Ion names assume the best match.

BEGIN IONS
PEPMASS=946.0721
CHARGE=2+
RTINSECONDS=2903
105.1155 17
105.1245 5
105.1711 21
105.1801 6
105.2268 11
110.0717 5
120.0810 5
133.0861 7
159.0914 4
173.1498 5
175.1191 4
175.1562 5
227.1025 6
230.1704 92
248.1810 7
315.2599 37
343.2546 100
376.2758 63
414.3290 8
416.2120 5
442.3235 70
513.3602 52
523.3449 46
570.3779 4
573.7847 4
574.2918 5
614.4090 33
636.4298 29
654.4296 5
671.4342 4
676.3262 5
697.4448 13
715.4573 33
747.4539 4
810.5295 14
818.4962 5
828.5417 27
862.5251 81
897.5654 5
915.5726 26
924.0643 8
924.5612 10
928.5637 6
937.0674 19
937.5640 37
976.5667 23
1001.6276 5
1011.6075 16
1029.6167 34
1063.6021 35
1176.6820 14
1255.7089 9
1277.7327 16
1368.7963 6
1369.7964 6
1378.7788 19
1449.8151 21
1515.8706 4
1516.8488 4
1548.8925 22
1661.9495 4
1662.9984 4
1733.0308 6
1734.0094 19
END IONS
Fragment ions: 376.2758 y1, 523.3449 y2, 636.4298 y3, 862.5251 y5, 976.5667 y6, 1063.6021 y7, 1176.6820 y8, 1277.7327 y9, 1378.7788 y10, 1449.8151 y11, 1548.8925 y12, 343.2546 b1, 442.3235 b2, 513.3602 b3, 614.4090 b4, 715.4573 b5, 828.5417 b6, 915.5726 b7, 1029.6167 b8, 1255.7089 b10, 1368.7963 b11, 1515.8706 b12, 697.4448 b5-H2O, 810.5295 b6-H2O, 897.5654 b7-H2O, 1011.6075 b8-H2O, 315.2599 a1, 414.3290 a2, 1001.6276 a8, 937.0674 p-H2O 2+, 937.5640 p-NH3 2+, 227.1025 internal-PE, 416.2120 internal-TLSN, 120.0810 immonium F, 230.1704 cleaved tag, 1369.7964 b11 M+1
Peptide candidates:
#1 (+229.16)-IVATTLSNPELFK(+229.16), 99%
PTMs: a TMT 6/10/11-plex tag on the N-terminus and a TMT 6/10/11-plex tag on K13
Formula: C82[13C]8H149N17[15N]2O24
Monoisotopic mass: 1890.1232 Da
Bond coverage: 11 of 12
Species: Rattus norvegicus
Residues the ladder does not order: P9-E10

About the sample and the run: The biological source of the sample is Rattus norvegicus. Experimental condition: material: adenohypophysis; multiplexed conditions: negative control and GnRH (gonadorelin) treated. The digestion used trypsin. Instrument used: Q Exactive HF. Fragmentation used: HCD.